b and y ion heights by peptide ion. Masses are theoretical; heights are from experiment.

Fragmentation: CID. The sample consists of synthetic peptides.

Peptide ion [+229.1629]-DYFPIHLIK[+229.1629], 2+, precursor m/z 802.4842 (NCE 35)
345.197	30	b1
370.255	4	y4 2+
376.276	44	y1
475.323	7	y6 2+
489.360	40	y2
501.766	10	b6 2+
508.260	44	b2
548.858	3	y7 2+
558.308	7	b7 2+
602.444	40	y3
614.850	4	b8 2+
630.389	9	y8 2+
655.329	79	b3
739.503	47	y4
752.382	12	b4
852.587	6	y5
865.466	31	b5
949.640	100	y6
1002.525	25	b6
1096.708	19	y7
1115.609	21	b7
1228.693	17	b8
1259.771	15	y8

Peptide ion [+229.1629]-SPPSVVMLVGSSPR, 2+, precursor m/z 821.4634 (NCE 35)
272.172	2	y2
317.202	22	b1
359.204	2	y3
446.236	1	y4
503.257	11	y5
598.340	3	b4
602.326	8	y6
614.840	3	y12 2+
663.366	100	y13 2+
697.408	9	b5
715.410	9	y7
796.477	9	b6
846.450	13	y8
927.517	8	b7
945.519	15	y9
1040.601	6	b8
1044.587	5	y10
1131.619	7	y11
1139.670	8	b9
1196.691	2	b10
1228.672	17	y12
1283.723	3	b11
1325.725	76	y13
1370.755	2	b12
1467.808	2	b13

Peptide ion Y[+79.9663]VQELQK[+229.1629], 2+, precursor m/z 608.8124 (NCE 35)
343.105	12	b2
376.276	85	y1
437.763	34	y5 2+
471.164	18	b3
487.298	7	y6 2+
504.334	100	y2
600.207	89	b4
617.418	35	y3
713.291	71	b5
746.461	30	y4
841.349	41	b6
874.520	5	y5
973.588	10	y6

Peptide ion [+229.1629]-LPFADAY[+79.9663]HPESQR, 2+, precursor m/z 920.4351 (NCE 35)
303.178	2	y2
343.254	56	b1
377.186	7	y6 2+
390.210	19	y3
440.307	4	b2
519.252	4	y4
534.219	3	y8 2+
587.375	13	b3
591.732	2	y9 2+
612.786	2	b8 2+
616.305	34	y5
627.251	4	y10 2+
658.413	17	b4
661.313	2	b9 2+
700.785	11	y11 2+
725.834	5	b10 2+
749.312	40	y12 2+
753.364	14	y6
769.350	2	b11 2+
773.440	100	b5
833.379	13	b12 2+
844.477	15	b6
996.393	10	y7
1067.431	83	y8
1087.506	11	b7
1182.458	15	y9
1224.565	27	b8
1253.495	13	y10
1321.618	2	b9
1400.563	18	y11
1450.661	15	b10
1497.616	95	y12
1537.693	1	b11
1665.751	10	b12

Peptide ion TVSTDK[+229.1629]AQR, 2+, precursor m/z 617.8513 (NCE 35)
175.119	2	y1
201.123	2	b2
288.155	1	b3
303.178	2	y2
366.240	100	y4 2+
374.215	3	y3
423.753	3	y5 2+
431.248	2	b6 2+
474.277	5	y6 2+
504.230	2	b5
517.793	13	y7 2+
567.327	4	y8 2+
731.473	4	y4
846.500	2	y5
861.488	6	b6
932.525	4	b7
947.547	2	y6
1034.579	11	y7
1060.584	15	b8